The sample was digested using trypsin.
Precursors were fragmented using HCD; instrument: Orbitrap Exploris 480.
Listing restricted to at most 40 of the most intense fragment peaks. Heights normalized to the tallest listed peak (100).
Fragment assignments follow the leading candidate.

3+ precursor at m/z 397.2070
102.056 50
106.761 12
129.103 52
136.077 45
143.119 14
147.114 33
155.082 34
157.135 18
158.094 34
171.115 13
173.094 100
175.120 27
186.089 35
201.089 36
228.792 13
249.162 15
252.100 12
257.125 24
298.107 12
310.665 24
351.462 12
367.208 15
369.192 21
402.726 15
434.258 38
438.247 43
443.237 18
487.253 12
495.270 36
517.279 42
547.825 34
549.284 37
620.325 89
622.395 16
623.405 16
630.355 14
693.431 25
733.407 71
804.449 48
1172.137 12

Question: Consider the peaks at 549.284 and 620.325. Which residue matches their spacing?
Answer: Gap: 71.041 | Match: alanine (A) | Residue mass: 71.037

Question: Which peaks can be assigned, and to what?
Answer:
y1 175.120
y3 434.258
y4 549.284
y5 620.325
y5^2 310.665
y6 733.407
y6^2 367.208
y7 804.449
y7^2 402.726
y8^2 438.247
y9^2 495.270
b2 201.089
y1-17 158.094
b3-17 298.107
a2 173.094
internal NA 186.089
internal NAA 257.125
immonium E 102.056

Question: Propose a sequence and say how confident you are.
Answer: AENAALADKMR
Estimated confidence: 0.99